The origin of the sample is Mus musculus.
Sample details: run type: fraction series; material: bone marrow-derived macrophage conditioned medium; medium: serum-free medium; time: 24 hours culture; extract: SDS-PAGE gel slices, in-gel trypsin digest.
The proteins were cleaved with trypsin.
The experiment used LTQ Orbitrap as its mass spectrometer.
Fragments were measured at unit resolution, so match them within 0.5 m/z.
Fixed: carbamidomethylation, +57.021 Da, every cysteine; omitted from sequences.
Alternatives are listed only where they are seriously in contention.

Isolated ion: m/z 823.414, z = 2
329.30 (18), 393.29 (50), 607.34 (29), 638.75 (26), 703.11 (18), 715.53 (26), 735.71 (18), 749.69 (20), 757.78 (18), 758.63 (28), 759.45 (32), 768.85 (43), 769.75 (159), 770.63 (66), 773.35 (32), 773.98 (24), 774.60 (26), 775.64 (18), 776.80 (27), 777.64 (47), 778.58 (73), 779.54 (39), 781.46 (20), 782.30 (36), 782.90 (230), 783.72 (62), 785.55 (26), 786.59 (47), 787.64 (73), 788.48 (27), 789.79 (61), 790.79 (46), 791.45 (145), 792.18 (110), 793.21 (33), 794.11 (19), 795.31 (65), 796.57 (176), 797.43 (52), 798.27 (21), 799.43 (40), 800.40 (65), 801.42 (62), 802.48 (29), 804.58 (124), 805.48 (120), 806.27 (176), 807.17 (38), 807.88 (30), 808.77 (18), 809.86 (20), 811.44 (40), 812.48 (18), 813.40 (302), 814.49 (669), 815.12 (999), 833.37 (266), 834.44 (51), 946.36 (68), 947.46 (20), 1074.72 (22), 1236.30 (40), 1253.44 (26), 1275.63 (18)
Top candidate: QLESNKIPEVDM(ox)AR
How sure: secure
Modifications: oxidation on M12
Chemical formula: C68H116N20O25S
Calculated mass: 1644.8141 Da
Explained intensity: 34%
Bond coverage: 6 of 13
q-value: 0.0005
From protein: Prosaposin (Psap, Q61207)
Organism: Mus musculus
Assignments: 393.29 y3; 607.34 y5; 759.45 y13++; 795.31 b7-H2O; 796.57 b7-NH3; 797.43 b7-NH3 13C; 813.40 b7; 814.49 precursor-H2O++; 833.37 y7; 834.44 y7 13C; 946.36 y8; 947.46 y8 13C; 1074.72 y9